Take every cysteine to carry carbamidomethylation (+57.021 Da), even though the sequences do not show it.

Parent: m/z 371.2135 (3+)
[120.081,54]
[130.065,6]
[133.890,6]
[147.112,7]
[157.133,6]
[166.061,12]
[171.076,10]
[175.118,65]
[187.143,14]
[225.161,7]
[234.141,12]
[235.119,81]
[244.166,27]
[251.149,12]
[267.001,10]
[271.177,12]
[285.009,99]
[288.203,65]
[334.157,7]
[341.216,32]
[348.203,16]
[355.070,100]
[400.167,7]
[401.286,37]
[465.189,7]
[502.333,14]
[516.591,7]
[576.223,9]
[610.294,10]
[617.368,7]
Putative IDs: {"PHLFDTLIR": "very strong"}
Precursor error: +0.1 ppm
Source protein: D-aminoacylase (N-acyl-D-amino-acid deacylase) (Rmet_4772, Q1LDZ2)
Stretches of unproven order: P1-H2, F4-D5
Peak assignments:
120.081  immonium F
175.118  y1
235.119  b2
251.149  HL internal
271.177  y2-NH3
288.203  y2
348.203  b3
401.286  y3
502.333  y4
610.294  b5

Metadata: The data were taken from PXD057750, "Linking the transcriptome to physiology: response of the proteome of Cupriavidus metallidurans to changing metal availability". The sample under study is from Cupriavidus metallidurans CH34. Recorded for this sample: medium: Tris-buffered mineral salt medium with sodium gluconate. The protein sample was treated with trypsin for digestion. The spectra come from Orbitrap Exploris 480, and fragmentation was by HCD.